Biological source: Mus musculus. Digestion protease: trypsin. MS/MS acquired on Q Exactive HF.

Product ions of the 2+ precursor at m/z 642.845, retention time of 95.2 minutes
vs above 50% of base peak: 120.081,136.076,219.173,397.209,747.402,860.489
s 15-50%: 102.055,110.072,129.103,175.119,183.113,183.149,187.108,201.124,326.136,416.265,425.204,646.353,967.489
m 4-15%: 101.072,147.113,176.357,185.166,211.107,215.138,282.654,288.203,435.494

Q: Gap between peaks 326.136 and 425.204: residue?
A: The spacing comes out at 99.068. That corresponds to valine (V), residue mass 99.068.

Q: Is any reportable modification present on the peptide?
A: Yes. To report: cyclisation to pyroglutamate on the N-terminus.

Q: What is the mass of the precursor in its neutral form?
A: 1283.675 Da [(m/z − 1.00728) × 2].

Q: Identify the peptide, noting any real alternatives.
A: [Gln->pyro-Glu]-QVDVLTTEQLR
Assignment confidence: confident
Also possible: none

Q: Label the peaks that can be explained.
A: {"747.402": "y6", "860.489": "y7", "397.209": "a4", "646.353": "y5", "175.119": "y1", "425.204": "b4", "326.136": "b3", "416.265": "y3", "102.055": "imm(E)", "183.113": "a2", "101.072": "imm(Q)", "288.203": "y2", "211.107": "b2", "215.138": "internal-LT"}